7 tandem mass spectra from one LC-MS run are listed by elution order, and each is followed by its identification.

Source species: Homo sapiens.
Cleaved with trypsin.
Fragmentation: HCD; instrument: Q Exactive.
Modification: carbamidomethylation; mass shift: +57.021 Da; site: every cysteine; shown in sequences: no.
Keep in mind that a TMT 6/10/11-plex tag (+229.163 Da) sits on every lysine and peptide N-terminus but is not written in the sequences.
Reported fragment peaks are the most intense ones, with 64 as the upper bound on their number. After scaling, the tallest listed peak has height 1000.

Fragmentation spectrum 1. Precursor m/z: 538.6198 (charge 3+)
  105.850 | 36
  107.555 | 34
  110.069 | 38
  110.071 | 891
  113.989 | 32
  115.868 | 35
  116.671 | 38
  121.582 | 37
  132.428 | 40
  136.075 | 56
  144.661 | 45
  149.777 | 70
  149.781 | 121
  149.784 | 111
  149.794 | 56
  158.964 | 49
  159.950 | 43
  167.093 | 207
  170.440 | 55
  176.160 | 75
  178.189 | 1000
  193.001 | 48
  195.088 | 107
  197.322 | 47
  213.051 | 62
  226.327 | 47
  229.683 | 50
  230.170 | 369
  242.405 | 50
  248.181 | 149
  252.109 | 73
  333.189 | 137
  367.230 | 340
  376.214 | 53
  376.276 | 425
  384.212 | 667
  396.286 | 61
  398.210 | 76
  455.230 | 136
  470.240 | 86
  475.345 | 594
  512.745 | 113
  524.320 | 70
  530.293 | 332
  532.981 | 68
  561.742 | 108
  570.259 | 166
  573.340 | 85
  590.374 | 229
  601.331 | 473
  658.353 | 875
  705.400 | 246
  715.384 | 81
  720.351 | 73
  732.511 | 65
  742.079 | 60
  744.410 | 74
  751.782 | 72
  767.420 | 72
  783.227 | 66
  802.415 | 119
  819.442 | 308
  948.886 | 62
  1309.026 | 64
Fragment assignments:
* 376.276 = y1
* 475.345 = y2
* 590.374 = y3
* 705.400 = y4
* 819.442 = y5
* 367.230 = b1
* 530.293 = b2
* 601.331 = b3
* 658.353 = b4
* 398.210 = b5++
* 455.230 = b6++
* 512.745 = b7++
* 570.259 = b8++
* 802.415 = y5-NH3
* 470.240 = y6-NH3++
* 561.742 = b8-NH3++
* 573.340 = a3
* 167.093 = int GH-CO
* 195.088 = int GH
* 252.109 = int HN
* 110.071 = immonium H
* 136.075 = immonium Y
* 230.170 = tag ion
Assignment: HYAGHNDDVK 99%
Precursor error: +0.8 ppm
Order not shown by the fragments: none

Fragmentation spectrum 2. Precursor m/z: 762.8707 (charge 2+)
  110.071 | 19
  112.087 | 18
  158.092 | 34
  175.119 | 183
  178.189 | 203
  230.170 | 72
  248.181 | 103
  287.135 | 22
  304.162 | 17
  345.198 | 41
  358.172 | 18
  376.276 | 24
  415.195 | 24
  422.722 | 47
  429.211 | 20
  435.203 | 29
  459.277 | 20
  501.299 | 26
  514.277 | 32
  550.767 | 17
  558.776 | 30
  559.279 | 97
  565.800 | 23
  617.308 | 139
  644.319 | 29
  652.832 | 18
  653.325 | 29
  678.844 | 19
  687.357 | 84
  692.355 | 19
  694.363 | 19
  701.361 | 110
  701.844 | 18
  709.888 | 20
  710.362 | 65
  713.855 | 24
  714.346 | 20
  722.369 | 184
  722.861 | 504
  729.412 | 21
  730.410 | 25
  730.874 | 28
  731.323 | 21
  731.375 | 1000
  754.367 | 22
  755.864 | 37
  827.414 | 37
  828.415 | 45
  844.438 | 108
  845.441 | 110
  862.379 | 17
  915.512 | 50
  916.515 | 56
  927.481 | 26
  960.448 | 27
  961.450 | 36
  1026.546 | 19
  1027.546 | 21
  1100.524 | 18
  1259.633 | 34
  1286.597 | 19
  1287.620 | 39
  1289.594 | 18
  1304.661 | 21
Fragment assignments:
* 175.119 = y1
* 304.162 = y2
* 435.203 = y3
* 345.198 = b1
* 501.299 = b2
* 729.412 = b4
* 844.438 = b5
* 422.722 = b5++
* 158.092 = y1-NH3
* 287.135 = y2-NH3
* 617.308 = y5-CH4SO
* 960.448 = y8-CH4SO
* 827.414 = b5-NH3
* 1026.546 = b7-CH4SO
* 730.874 = precursor-CH4SO++
* 112.087 = immonium R-NH3
* 230.170 = tag ion
* 845.441 = b5 M+1
* 1027.546 = b7-CH4SO M+1
Assignment: DRVEDVM[+15.9949]MER 85%
Precursor error: -0.4 ppm
Order not shown by the fragments: V3-E4, V6-M7

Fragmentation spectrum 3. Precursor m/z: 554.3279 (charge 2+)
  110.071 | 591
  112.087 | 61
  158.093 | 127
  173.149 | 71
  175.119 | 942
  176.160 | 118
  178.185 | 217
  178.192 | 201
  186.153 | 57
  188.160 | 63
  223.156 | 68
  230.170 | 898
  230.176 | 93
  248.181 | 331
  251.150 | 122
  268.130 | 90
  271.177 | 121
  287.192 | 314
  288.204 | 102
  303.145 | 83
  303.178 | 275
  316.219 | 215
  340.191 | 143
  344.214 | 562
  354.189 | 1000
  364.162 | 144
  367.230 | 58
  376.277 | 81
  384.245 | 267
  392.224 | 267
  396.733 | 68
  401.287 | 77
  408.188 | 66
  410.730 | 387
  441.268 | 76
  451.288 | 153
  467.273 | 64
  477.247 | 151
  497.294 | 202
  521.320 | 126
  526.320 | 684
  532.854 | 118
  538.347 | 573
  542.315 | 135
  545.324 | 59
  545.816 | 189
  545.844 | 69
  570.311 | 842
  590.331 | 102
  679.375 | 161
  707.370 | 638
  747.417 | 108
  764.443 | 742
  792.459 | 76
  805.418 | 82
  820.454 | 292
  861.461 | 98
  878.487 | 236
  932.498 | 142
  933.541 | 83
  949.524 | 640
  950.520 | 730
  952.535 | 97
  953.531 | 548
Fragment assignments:
* 175.119 = y1
* 288.204 = y2
* 401.287 = y3
* 538.347 = y4
* 764.443 = y6
* 344.214 = b1
* 441.268 = b2
* 570.311 = b3
* 707.370 = b4
* 354.189 = b4++
* 820.454 = b5
* 410.730 = b5++
* 933.541 = b6
* 467.273 = b6++
* 158.093 = y1-NH3
* 271.177 = y2-NH3
* 521.320 = y4-NH3
* 747.417 = y6-NH3
* 316.219 = a1
* 542.315 = a3
* 679.375 = a4
* 792.459 = a5
* 545.324 = precursor-H2O++
* 545.816 = precursor-NH3++
* 223.156 = int HL-CO
* 251.150 = int HL
* 364.162 = int PEH
* 477.247 = int PEHL
* 590.331 = int PEHLI
* 110.071 = immonium H
* 112.087 = immonium R-NH3
* 230.170 = tag ion
Assignment: NPEHLIR 99%
Precursor error: +1.2 ppm
Order not shown by the fragments: none

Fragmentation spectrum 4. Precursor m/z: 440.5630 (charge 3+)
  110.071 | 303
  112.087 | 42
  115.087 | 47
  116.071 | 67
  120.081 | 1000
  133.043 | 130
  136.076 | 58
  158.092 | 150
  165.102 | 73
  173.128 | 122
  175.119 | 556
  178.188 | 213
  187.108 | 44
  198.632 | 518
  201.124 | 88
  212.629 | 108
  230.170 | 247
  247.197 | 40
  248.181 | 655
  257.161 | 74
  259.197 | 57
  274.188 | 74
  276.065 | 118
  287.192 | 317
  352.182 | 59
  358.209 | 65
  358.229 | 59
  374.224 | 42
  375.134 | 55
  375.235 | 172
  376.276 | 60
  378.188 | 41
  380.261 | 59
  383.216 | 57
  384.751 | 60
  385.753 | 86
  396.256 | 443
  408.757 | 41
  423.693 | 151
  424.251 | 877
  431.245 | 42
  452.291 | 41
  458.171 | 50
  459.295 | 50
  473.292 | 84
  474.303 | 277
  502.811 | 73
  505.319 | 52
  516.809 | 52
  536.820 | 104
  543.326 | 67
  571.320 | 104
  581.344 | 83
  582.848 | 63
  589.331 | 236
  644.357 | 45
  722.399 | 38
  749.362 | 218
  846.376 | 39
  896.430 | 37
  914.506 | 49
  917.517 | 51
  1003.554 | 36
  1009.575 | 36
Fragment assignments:
* 175.119 = y1
* 274.188 = y2
* 375.235 = y3
* 474.303 = y4
* 589.331 = y5
* 749.362 = y6
* 896.430 = y7
* 287.192 = b1
* 424.251 = b2
* 212.629 = b2++
* 571.320 = b3
* 846.376 = b5
* 423.693 = b5++
* 158.092 = y1-NH3
* 257.161 = y2-NH3
* 358.209 = y3-NH3
* 259.197 = a1
* 396.256 = a2
* 543.326 = a3
* 173.128 = int VT-CO
* 201.124 = int VT
* 276.065 = int CD
* 375.134 = int CDV
* 110.071 = immonium H
* 112.087 = immonium R-NH3
* 120.081 = immonium F
* 133.043 = immonium C(cam)
* 230.170 = tag ion
Assignment: GHFCDVTVR 99%
Precursor error: +1.3 ppm
Order not shown by the fragments: none

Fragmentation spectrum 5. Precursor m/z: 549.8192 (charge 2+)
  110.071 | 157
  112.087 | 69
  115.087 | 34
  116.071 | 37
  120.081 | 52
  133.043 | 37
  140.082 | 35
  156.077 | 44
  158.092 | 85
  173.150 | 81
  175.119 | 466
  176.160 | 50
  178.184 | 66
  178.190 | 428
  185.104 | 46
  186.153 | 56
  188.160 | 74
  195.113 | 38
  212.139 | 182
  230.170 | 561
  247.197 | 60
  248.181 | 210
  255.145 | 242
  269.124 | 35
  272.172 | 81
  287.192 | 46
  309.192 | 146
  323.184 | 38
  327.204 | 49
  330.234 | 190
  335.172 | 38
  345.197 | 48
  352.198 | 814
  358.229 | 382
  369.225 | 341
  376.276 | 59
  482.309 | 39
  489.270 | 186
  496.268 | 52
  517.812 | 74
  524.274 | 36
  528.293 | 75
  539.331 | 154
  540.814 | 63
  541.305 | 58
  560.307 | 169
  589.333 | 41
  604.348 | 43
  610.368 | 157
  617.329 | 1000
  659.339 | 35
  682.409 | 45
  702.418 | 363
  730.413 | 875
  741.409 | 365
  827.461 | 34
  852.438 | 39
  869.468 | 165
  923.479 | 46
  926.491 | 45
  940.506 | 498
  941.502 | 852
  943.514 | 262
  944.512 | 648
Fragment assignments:
* 175.119 = y1
* 272.172 = y2
* 369.225 = y3
* 482.309 = y4
* 539.331 = y5
* 610.368 = y6
* 741.409 = y7
* 358.229 = b1
* 489.270 = b2
* 560.307 = b3
* 617.329 = b4
* 730.413 = b5
* 827.461 = b6
* 158.092 = y1-NH3
* 255.145 = y2-NH3
* 352.198 = y3-NH3
* 330.234 = a1
* 589.333 = a4
* 702.418 = a5
* 540.814 = precursor-H2O++
* 541.305 = precursor-NH3++
* 195.113 = int PP
* 112.087 = immonium R-NH3
* 230.170 = tag ion
Assignment: QMAGLPPR 99%
Precursor error: +1.8 ppm
Order not shown by the fragments: none

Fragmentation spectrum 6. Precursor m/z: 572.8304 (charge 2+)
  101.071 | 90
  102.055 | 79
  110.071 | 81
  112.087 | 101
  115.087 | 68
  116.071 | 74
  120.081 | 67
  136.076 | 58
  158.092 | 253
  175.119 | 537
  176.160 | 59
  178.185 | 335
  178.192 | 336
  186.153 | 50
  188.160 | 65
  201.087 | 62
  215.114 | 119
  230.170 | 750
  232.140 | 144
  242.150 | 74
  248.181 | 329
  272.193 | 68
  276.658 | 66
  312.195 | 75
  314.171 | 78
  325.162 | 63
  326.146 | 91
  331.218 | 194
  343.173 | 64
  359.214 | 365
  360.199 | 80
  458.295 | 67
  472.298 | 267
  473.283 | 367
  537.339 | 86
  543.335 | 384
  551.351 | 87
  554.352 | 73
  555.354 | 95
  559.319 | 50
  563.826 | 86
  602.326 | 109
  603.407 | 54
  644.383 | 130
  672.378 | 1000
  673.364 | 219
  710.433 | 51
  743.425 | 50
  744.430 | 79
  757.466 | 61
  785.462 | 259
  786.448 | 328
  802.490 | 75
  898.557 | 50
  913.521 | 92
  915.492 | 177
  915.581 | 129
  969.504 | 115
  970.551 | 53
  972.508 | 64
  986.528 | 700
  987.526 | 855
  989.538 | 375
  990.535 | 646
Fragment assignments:
* 175.119 = y1
* 232.140 = y2
* 360.199 = y3
* 473.283 = y4
* 602.326 = y5
* 673.364 = y6
* 786.448 = y7
* 359.214 = b1
* 472.298 = b2
* 543.335 = b3
* 672.378 = b4
* 785.462 = b5
* 913.521 = b6
* 970.551 = b7
* 158.092 = y1-NH3
* 215.114 = y2-NH3
* 343.173 = y3-NH3
* 331.218 = a1
* 644.383 = a4
* 757.466 = a5
* 563.826 = precursor-H2O++
* 201.087 = int AE
* 242.150 = int LQ
* 314.171 = int LAE
* 101.071 = immonium Q
* 102.055 = immonium E
* 112.087 = immonium R-NH3
* 230.170 = tag ion
Assignment: ELAELQGR 99%
Precursor error: +1.0 ppm
Order not shown by the fragments: none

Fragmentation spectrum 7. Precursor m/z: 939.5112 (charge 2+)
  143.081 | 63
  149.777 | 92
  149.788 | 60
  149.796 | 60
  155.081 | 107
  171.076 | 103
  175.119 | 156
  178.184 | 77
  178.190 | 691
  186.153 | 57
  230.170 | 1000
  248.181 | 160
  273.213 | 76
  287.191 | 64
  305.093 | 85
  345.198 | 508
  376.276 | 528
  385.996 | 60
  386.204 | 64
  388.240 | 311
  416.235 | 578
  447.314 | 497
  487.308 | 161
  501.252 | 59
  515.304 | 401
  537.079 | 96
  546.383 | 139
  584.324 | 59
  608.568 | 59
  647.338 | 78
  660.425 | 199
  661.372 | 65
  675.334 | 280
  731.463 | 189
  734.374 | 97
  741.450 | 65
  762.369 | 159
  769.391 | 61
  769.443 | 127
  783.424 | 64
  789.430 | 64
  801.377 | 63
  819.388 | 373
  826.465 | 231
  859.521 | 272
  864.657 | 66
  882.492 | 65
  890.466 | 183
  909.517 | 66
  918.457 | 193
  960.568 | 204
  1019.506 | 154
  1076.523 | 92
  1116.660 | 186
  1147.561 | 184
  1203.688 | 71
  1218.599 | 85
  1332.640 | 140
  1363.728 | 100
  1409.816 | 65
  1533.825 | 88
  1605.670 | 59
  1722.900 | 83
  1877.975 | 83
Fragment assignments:
* 376.276 = y1
* 447.314 = y2
* 546.383 = y3
* 660.425 = y4
* 731.463 = y5
* 859.521 = y7
* 960.568 = y8
* 1116.660 = y10
* 1203.688 = y11
* 1363.728 = y12
* 1533.825 = y14
* 345.198 = b1
* 416.235 = b2
* 515.304 = b3
* 675.334 = b4
* 762.369 = b5
* 819.388 = b6
* 918.457 = b7
* 1019.506 = b8
* 1076.523 = b9
* 1147.561 = b10
* 1218.599 = b11
* 1332.640 = b12
* 801.377 = b6-H2O
* 388.240 = a2
* 487.308 = a3
* 647.338 = a4
* 734.374 = a5
* 890.466 = a7
* 143.081 = int AA
* 305.093 = int CSG
* 230.170 = tag ion
Assignment: DAVCSGVTGAANVAK 99%
Precursor error: -0.2 ppm
Order not shown by the fragments: none